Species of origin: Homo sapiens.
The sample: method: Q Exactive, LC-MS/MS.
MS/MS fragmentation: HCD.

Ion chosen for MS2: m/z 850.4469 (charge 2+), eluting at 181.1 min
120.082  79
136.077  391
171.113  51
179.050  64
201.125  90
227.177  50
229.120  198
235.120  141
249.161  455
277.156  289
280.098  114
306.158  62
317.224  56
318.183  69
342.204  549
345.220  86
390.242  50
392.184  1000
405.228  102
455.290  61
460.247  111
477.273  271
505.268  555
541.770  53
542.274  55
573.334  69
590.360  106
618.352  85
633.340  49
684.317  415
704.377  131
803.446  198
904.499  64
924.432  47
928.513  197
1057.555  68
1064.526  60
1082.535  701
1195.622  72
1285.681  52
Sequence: YIDLLPTSLPHAVTC[Carbamidomethyl] [more likely than not] or YIDLIPTSLPHAVTC[Carbamidomethyl] [less likely]
Leucine and isoleucine cannot be told apart here.
Ion assignments (top candidate):
mz,ion
136.077,Imm-Y
171.113,internal AV
179.050,y1
201.125,internal SL
227.177,internal LL
229.120,internal ID
235.120,internal PH
249.161,a2
277.156,b2
280.098,y2
306.158,internal PHA
342.204,internal IDL
392.184,b3
405.228,internal PHAV
455.290,internal IDLL
477.273,a4
505.268,b4
541.770,y10^2
542.274,y10^2 M+1
590.360,a5
618.352,b5
633.340,internal PTSLPH
684.317,y6
1064.526,y10-18
1082.535,y10
1195.622,y11